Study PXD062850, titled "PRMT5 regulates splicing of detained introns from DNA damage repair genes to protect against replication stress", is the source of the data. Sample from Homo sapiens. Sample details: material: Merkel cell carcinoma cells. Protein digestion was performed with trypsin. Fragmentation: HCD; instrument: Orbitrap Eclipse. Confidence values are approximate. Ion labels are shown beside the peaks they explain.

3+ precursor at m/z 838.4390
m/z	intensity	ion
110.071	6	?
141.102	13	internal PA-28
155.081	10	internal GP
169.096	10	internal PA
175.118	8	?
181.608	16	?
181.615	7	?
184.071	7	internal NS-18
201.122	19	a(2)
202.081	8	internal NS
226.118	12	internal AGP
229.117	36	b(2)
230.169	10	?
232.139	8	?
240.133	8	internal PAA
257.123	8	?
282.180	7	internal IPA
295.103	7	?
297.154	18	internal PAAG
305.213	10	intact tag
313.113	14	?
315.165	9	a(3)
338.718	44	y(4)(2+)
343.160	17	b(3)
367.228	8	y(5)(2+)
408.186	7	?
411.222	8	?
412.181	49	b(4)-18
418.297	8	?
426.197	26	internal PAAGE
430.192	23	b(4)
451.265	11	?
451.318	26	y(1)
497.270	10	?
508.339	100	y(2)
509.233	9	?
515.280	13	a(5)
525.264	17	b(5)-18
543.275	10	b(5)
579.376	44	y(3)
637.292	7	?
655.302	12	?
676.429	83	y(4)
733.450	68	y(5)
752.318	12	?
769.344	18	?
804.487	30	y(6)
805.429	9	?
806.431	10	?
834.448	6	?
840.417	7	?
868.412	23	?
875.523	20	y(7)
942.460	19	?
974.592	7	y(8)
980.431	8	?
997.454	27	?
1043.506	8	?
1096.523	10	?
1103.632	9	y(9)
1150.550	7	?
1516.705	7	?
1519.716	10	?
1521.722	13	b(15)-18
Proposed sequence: VENSIPAAGETQNVEVAAGPAGK(tmtpro)
Reliability: very high, 99%
Calculated mass: 2512.3094 Da
Error: -5.7 ppm
Protein match: Spliceosome associated factor 3, U4/U6 recycling protein (SART3, Q15020)
Species: Homo sapiens